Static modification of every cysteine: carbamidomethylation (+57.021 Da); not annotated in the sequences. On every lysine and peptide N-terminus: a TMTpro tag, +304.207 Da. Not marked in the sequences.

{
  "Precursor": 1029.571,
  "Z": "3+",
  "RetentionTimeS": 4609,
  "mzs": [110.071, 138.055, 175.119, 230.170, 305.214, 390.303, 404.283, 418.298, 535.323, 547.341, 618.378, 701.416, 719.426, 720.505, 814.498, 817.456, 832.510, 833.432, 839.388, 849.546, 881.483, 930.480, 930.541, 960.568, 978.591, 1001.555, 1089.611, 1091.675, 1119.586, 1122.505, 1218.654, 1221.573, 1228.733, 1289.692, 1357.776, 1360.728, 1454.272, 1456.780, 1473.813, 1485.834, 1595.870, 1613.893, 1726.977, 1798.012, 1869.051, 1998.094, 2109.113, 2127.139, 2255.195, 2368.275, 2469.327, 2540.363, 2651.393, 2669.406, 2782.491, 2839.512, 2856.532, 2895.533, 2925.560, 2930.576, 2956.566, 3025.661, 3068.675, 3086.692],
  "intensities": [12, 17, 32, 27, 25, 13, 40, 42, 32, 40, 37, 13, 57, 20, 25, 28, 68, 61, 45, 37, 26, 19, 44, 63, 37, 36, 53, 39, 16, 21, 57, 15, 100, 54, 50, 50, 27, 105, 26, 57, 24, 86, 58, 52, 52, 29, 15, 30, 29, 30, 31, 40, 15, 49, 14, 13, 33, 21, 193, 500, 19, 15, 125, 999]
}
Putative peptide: LEATLQEEAAIQQEHLEELKR
Posterior probability: 0.99
Formula: C122[13C]14H226N32[15N]4O44; Intensity explained: 63%; Cleavages seen: 19 of 20; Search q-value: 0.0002; Protein: Mitochondrial proton/calcium exchanger protein (Letm1, Q5XIN6); Residues: 465-485; Taxon: Rattus norvegicus
What each peak is: 110.07 imm. H | 175.12 y1 | 305.21 whole tag | 390.30 a1 | 418.30 b1 | 547.34 b2 | 618.38 b3 | 701.42 b4-18 | 719.43 b4 | 720.51 y3 | 814.50 b5-18 | 832.51 b5 | 849.55 y4 | 960.57 b6 | 978.59 y5 | 1089.61 b7 | 1091.68 y6 | 1119.59 b17^2 | 1218.65 b8 | 1228.73 y7 | 1289.69 b9 | 1357.78 y8 | 1360.73 b10 | 1473.81 b11 | 1485.83 y9 | 1595.87 y10-18 | 1613.89 y10 | 1726.98 y11 | 1798.01 y12 | 1869.05 y13 | 1998.09 y14 | 2109.11 b16 | 2127.14 y15 | 2255.20 y16 | 2368.28 y17 | 2469.33 y18 | 2540.36 y19 | 2651.39 y20-18 | 2669.41 y20 | 3086.69 precursor

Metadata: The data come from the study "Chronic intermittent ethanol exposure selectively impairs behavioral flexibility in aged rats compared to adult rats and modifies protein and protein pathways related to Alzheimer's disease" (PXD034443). Organism of origin: Rattus norvegicus. Young adult (8 weeks) and aged (70 weeks) rats received ethanol or water by gavage every other day ten times, then were tested for spatial memory and behavioral flexibility. Hippocampal proteomes and phosphoproteomes were compared between ethanol- and water-treated rats within each age group using TMTpro multiplexing, with one plex per age group fractionated into many runs. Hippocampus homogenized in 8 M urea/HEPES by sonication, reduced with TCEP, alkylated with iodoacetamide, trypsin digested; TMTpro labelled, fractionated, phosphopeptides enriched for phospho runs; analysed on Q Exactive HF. Sample conditions: material: hippocampus; time: young adult (8 weeks old at start); tmt mix: ethanol gavage and water gavage rats; fraction: 17. Enzyme: trypsin. The measurements were made on Q Exactive HF.